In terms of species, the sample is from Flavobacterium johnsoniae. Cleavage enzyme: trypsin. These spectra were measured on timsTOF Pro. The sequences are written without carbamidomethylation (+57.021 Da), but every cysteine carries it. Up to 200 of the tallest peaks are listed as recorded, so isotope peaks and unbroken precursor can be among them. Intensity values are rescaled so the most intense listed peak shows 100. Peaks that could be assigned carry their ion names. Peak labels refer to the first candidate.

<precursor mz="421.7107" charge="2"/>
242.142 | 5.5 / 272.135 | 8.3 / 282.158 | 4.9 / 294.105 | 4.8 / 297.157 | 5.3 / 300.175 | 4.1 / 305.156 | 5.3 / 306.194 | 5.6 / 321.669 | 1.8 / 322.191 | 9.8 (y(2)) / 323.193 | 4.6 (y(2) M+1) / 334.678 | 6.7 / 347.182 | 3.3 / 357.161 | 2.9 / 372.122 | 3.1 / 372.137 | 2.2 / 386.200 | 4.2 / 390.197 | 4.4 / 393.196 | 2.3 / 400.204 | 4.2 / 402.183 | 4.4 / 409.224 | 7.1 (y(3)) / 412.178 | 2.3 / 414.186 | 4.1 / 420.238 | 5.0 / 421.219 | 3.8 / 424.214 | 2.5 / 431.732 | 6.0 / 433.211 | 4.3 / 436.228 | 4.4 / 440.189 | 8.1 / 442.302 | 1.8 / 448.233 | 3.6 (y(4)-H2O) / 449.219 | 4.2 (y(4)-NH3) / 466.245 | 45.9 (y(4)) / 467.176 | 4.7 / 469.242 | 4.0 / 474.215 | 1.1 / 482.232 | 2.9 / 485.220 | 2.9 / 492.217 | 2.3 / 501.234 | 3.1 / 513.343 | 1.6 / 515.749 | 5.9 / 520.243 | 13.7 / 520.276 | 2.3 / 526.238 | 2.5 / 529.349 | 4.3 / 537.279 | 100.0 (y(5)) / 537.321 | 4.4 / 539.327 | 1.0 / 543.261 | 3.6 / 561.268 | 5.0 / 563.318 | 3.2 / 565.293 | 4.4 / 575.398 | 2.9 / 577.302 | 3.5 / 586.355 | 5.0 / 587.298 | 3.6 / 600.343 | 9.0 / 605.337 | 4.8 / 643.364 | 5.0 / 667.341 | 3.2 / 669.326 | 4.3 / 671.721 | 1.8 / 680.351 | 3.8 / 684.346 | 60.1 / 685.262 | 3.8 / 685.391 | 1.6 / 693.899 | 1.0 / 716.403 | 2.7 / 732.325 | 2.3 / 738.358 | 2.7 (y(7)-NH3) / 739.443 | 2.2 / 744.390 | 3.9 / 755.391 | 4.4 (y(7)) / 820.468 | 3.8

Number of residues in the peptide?
8 residues in total.

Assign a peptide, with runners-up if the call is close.
SAFAGSFR - 0.99

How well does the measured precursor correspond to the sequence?
Computed m/z 421.7114, giving -1.7 ppm error.

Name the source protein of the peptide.
Type IX secretion system protein PorV domain-containing protein (SAMN05444388_101379, A0A1M5GEL9), residues 104 to 111; the same sequence is also encoded elsewhere (other genes: 2).

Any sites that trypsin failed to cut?
It has none.

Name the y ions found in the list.
y2, y3, y4, y5 and y7.